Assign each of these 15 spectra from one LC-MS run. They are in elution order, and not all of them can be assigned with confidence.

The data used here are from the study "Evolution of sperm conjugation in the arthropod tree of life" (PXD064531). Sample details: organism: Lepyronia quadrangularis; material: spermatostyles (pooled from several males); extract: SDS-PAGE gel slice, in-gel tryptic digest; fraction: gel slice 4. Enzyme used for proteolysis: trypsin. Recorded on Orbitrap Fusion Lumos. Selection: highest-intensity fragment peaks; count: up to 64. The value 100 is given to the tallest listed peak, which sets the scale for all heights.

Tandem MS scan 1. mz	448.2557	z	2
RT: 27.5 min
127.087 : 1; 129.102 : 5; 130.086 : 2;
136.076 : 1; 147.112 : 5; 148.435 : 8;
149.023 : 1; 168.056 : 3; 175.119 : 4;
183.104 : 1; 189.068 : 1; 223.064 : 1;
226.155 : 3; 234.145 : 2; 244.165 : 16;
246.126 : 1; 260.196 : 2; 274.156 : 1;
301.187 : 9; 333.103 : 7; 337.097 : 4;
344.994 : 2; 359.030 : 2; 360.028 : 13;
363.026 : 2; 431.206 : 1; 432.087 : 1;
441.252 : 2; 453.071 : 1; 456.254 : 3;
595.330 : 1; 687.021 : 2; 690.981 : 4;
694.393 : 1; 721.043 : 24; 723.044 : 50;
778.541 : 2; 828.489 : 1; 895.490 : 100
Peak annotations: no assignments
Best candidate: no confident match

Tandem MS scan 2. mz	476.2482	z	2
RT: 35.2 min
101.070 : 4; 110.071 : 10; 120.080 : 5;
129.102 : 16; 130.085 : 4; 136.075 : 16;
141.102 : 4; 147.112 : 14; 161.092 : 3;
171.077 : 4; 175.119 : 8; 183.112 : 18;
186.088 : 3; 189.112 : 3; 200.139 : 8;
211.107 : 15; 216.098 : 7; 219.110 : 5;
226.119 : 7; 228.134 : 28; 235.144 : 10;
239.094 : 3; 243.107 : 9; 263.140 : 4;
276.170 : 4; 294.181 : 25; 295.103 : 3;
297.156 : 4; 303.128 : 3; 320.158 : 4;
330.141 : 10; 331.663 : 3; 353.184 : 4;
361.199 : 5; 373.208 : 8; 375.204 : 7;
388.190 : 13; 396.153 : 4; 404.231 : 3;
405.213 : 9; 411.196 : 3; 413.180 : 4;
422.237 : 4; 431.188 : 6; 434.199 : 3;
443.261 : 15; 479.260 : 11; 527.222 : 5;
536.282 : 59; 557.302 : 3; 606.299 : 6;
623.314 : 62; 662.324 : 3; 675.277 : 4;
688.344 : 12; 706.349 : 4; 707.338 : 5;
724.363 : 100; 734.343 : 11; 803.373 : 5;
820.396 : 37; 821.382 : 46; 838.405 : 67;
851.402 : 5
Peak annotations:
- 147.11: y1+
- 294.18: y2+
- 422.24: y3+
- 479.26: y4+
- 536.28: y5+
- 623.31: y6+
- 724.36: y7+
- 838.41: y8+
- 228.13: b2+
- 129.10: y1-H2O+
- 130.09: y1-NH3+
- 276.17: y2-H2O+
- 404.23: y3-H2O+
- 405.21: y3-NH3+
- 706.35: y7-H2O+
- 707.34: y7-NH3+
- 820.40: y8-H2O+
- 821.38: y8-NH3+
- 411.20: y8-NH3++
- 211.11: b2-NH3+
- 200.14: a2+
- 186.09: internal GQ
- 216.10: internal NT
- 243.11: internal GGQ
- 303.13: internal NTS
- 330.14: internal SGGQ
- 101.07: Imm-Q
- 120.08: Imm-F
Best candidate: INTSGGQFK (confidence 99%)
Explained intensity: 71% | Order taken from the database: none

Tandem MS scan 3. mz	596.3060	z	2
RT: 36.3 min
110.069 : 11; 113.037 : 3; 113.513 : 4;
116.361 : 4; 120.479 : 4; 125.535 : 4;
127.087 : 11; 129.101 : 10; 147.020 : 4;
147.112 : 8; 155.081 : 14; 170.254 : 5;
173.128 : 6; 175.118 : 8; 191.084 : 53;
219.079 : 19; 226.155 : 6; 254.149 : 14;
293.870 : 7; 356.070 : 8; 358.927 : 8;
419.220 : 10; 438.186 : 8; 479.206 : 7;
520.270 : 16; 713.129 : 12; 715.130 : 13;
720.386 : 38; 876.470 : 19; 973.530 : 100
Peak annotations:
- 147.11: y1+
- 419.22: y4+
- 520.27: y5+
- 720.39: y7+
- 876.47: y9+
- 973.53: y10+
- 219.08: b2+
- 129.10: y1-H2O+
- 155.08: b2-CH4SO+
- 191.08: a2+
- 254.15: internal PGV
Best candidate: M(ox)APGVTVTNSAK (confidence 99%)
Explained intensity: 69% | Order taken from the database: M1-A2, G4-V5, T6-V7, N9-A11

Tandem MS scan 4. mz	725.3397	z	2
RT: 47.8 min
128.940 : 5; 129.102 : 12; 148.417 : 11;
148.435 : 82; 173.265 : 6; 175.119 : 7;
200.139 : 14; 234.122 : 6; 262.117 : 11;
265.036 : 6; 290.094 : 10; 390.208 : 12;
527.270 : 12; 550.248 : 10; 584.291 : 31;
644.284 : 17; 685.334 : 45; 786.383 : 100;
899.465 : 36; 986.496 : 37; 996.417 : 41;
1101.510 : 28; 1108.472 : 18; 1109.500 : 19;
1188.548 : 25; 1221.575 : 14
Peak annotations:
- 175.12: y1+
- 390.21: y4+
- 527.27: y5+
- 584.29: y6+
- 685.33: y7+
- 786.38: y8+
- 899.47: y9+
- 986.50: y10+
- 262.12: b3+
- 234.12: a3+
Best candidate: GGFSDSLTTGHAGSR (confidence 99%)
Explained intensity: 48% | Order taken from the database: G1-F3, S4-D5, A12-S14

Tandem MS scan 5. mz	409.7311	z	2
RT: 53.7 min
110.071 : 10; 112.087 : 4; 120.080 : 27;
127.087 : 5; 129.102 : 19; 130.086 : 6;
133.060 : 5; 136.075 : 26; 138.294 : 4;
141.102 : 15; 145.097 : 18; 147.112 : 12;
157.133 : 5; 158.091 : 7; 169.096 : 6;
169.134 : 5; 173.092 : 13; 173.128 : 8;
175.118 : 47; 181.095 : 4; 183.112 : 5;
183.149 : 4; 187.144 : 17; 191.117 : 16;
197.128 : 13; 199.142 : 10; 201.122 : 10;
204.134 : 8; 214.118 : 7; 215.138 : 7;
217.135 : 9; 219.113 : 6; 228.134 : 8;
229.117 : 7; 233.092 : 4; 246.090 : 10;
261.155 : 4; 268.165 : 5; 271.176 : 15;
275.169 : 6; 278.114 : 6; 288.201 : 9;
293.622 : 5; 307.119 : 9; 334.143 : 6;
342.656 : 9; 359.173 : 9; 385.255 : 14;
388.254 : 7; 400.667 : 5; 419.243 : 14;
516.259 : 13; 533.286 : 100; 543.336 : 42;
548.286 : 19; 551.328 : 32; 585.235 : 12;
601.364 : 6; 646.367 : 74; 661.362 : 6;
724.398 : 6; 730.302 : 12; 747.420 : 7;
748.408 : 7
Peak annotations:
- 175.12: y1+
- 288.20: y2+
- 419.24: y3+
- 533.29: y4+
- 646.37: y5+
- 747.42: y6+
- 173.09: b2+
- 158.09: y1-NH3+
- 271.18: y2-NH3+
- 516.26: y4-NH3+
- 268.17: b3-H2O+
- 145.10: a2+
- 359.17: internal INM
- 112.09: Imm-R-NH3
Best candidate: ATINMLR (confidence 98%)
Explained intensity: 40% | Order taken from the database: none

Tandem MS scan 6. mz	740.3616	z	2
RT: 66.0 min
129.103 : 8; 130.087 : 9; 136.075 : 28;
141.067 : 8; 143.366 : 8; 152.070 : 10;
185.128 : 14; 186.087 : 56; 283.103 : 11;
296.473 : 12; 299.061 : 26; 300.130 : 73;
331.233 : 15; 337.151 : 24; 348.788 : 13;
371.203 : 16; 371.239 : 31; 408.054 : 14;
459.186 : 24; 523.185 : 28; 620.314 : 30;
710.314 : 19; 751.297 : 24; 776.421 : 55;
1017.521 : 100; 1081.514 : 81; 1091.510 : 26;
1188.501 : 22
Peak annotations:
- 331.23: y3+
- 1081.51: y9+
- 186.09: b2+
- 300.13: b3+
- 129.10: y1-H2O+
- 130.09: y1-NH3+
- 1017.52: y9-CH4SO+
- 283.10: b3-NH3+
- 523.19: internal PYM(ox)D
- 751.30: internal PYM(ox)DVE
- 136.08: Imm-Y
Best candidate: ANNVPYM(ox)DVEALK (confidence 90%)
Explained intensity: 55% | Order taken from the database: A1-N2, P5-E10, A11-K13

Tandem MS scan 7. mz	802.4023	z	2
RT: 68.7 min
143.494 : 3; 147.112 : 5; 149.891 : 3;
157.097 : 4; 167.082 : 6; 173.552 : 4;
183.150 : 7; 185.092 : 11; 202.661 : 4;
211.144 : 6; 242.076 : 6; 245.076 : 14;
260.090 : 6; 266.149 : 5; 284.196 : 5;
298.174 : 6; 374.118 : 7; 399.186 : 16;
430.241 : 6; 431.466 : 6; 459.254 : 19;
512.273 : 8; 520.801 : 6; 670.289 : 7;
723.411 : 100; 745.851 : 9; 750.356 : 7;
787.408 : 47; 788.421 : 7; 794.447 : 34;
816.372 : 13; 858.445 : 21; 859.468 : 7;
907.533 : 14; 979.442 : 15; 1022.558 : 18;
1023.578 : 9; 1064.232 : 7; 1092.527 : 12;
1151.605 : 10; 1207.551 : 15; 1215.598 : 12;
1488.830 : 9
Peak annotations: no assignments
Best candidate: not identified

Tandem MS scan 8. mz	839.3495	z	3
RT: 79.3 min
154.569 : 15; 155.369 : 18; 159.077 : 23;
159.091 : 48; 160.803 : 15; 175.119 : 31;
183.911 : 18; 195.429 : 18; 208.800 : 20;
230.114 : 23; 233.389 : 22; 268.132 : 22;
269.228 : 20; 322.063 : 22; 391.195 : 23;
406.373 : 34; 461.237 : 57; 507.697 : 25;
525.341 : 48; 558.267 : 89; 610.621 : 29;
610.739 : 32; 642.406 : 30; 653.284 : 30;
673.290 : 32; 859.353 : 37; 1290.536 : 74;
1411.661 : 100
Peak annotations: no assignments
Best candidate: no reliable match

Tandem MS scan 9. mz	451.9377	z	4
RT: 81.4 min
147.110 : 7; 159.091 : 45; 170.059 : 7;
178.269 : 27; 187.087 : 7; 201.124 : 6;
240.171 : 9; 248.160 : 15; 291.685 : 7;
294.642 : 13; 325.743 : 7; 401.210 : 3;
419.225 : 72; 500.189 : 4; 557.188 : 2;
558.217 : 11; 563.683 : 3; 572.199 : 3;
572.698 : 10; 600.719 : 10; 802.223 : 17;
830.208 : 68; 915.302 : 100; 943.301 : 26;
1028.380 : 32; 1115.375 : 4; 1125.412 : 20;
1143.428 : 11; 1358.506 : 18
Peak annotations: no assignments
Best candidate: no peptide assigned

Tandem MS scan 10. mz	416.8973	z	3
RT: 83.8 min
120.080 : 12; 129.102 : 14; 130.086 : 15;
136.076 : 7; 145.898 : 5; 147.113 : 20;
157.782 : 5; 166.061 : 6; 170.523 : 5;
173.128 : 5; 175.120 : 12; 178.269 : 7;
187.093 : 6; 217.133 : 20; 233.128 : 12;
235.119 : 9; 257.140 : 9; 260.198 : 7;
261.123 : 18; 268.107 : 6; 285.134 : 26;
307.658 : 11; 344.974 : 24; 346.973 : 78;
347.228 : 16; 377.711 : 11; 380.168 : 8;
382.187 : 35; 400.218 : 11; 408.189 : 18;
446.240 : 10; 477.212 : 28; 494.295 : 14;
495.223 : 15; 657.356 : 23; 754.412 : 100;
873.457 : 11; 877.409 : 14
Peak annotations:
- 147.11: y1+
- 260.20: y2+
- 347.23: y3+
- 494.30: y4+
- 657.36: y5+
- 754.41: y6+
- 377.71: y6++
- 446.24: y7++
- 129.10: y1-H2O+
- 130.09: y1-NH3+
- 873.46: y7-H2O+
- 382.19: internal PFH
- 408.19: internal PYF
- 495.22: internal PYFS
- 120.08: Imm-F
- 136.08: Imm-Y
Best candidate: IPFHPYFSIK (confidence 99%)
Explained intensity: 50% | Order taken from the database: I1-F3

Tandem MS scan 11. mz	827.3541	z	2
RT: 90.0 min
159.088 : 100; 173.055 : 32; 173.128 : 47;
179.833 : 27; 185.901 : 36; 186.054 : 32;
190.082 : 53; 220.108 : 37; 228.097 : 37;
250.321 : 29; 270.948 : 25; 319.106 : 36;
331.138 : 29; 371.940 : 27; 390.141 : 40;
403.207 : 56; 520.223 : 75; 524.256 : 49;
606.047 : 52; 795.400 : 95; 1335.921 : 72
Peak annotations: no assignments
Best candidate: no reliable match

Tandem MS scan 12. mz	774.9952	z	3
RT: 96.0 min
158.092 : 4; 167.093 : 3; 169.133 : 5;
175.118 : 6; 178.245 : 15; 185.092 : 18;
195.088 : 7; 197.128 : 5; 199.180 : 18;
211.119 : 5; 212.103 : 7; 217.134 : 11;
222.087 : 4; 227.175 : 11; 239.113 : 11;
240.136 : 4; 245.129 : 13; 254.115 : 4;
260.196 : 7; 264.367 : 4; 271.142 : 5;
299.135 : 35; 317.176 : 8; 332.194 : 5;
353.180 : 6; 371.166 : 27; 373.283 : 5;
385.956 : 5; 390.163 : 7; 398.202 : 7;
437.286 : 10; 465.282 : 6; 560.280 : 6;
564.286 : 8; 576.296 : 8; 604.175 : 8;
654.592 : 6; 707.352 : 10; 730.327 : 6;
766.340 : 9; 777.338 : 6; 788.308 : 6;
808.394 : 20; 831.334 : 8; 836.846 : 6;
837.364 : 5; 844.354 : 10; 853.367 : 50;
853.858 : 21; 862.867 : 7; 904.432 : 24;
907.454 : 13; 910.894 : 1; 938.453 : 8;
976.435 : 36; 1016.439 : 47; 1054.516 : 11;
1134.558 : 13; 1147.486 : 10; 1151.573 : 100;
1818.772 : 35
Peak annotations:
- 175.12: y1+
- 564.29: y4+
- 766.34: y6+
- 853.37: y7+
- 1016.44: y8+
- 1147.49: y9+
- 390.16: b3+
- 158.09: y1-NH3+
- 777.34: y12-NH3++
- 197.13: b2-CH4SO+
Best candidate: M(ox)LEFESYM(ox)LMYSSDNQFR (confidence 50%) or MLEFESYM(ox)LM(ox)YSSDNQFR (confidence 35%)

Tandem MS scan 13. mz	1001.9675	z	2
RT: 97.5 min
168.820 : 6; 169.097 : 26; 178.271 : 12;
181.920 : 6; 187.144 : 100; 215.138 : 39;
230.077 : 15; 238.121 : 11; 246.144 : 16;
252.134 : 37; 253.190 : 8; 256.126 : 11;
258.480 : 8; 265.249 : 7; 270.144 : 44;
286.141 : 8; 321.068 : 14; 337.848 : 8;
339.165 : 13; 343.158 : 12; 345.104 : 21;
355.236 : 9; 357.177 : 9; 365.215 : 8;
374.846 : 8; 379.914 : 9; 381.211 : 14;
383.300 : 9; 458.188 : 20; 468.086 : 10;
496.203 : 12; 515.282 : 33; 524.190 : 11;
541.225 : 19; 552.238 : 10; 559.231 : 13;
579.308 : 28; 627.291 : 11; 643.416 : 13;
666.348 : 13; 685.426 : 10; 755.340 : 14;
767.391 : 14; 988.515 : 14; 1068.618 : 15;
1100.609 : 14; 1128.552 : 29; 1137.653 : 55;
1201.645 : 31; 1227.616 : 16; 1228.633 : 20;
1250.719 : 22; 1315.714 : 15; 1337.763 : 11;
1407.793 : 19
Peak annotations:
- 381.21: y3+
- 579.31: y5+
- 666.35: y6+
- 767.39: y7+
- 1128.55: y10+
- 1227.62: y11+
Best candidate: GADC(cam)C(cam)VLVFDVTSPTSFK (confidence 90%)
Explained intensity: 12% | Order taken from the database: G1-L7, F9-V11, P14-T15, S16-K18

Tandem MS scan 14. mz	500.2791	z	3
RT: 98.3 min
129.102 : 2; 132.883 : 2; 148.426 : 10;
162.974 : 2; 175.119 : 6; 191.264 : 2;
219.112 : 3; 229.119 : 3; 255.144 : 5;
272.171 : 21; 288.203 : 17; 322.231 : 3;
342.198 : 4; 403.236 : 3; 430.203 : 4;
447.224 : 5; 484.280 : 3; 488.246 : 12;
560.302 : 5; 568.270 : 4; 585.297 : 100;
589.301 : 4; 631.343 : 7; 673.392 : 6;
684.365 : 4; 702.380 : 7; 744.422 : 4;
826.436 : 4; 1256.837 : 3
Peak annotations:
- 175.12: y1+
- 288.20: y2+
- 673.39: y6+
- 229.12: b2+
- 585.30: b5+
- 826.44: b7+
- 568.27: b5-NH3+
Best candidate: VEDLQLQSANILR (confidence 75%)

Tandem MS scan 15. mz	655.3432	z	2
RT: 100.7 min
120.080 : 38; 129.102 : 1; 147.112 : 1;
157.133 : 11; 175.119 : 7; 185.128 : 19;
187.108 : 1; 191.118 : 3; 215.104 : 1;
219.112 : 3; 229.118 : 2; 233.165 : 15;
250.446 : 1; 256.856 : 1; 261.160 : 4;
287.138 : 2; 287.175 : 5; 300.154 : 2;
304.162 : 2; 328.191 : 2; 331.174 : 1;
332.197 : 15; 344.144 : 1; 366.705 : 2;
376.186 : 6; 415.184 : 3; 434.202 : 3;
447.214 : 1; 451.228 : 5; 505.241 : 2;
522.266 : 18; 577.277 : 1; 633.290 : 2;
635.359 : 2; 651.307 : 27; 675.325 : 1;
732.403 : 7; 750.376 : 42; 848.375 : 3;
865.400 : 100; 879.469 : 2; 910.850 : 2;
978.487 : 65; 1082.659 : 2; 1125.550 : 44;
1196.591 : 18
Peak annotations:
- 175.12: y1+
- 304.16: y2+
- 451.23: y3+
- 522.27: y4+
- 651.31: y5+
- 750.38: y6+
- 865.40: y7+
- 978.49: y8+
- 1125.55: y9+
- 1196.59: y10+
- 185.13: b2+
- 332.20: b3+
- 434.20: y3-NH3+
- 505.24: y4-NH3+
- 848.38: y7-NH3+
- 157.13: a2+
- 187.11: internal DV-CO
- 191.12: internal AF-CO
- 215.10: internal DV
- 219.11: internal AF
- 229.12: internal LD
- 233.17: internal FL-CO
- 261.16: internal FL
- 300.15: internal VEA
- 344.14: internal DVE
- 376.19: internal FLD
- 415.18: internal DVEA
- 120.08: Imm-F
Best candidate: LAFLDVEAFER (confidence 99%)
Explained intensity: 93% | Order taken from the database: none